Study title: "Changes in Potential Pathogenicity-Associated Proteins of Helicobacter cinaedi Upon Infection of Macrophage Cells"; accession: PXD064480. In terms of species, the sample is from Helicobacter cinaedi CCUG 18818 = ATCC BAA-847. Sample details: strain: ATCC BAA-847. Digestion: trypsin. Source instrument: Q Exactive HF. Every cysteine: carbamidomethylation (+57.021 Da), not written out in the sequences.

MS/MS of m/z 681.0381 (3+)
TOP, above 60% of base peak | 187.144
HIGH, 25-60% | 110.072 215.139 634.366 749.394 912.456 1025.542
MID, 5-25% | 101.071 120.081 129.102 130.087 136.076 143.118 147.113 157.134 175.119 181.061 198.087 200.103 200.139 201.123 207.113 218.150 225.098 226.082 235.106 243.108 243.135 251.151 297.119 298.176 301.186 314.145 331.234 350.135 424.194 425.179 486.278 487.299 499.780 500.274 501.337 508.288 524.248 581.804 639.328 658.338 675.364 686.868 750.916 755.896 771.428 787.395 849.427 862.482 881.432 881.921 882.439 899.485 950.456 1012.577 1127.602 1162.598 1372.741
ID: QNAQVKPIHLYDFLAQR, probability 99%
Modified residues: none
Calculated mass: 2040.0905 Da
Intensity explained: 50%
Backbone bonds with an ion: 11 of 16
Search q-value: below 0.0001
From protein: Cysteine-rich domain protein (HCBAA847_0306, A0AAI8QFF7)
Protein positions: 222-238
Taxon: Helicobacter cinaedi
Measured neutral mass: 2040.092 Da
Order taken from the database: Q1-N2, Q4-V5, P7-I8, L14-Q16
Ions assigned: 175.12 y1, 487.30 y4, 634.37 y5, 749.39 y6, 912.46 y7, 1025.54 y8, 1162.60 y9, 581.80 y9(2+), 1372.74 y11, 686.87 y11(2+), 750.92 y12(2+), 243.11 b2, 314.15 b3, 225.10 b2-H2O, 226.08 b2-NH3, 297.12 b3-NH3, 424.19 b4-H2O, 425.18 b4-NH3, 524.25 b5-NH3, 862.48 b8-NH3, 499.78 b9-H2O(2+), 500.27 b9-NH3(2+), 101.07 a1, 675.36 p-NH3(3+), 200.10 internal AQ, 251.15 internal IH, 110.07 imm H, 120.08 imm F, 136.08 imm Y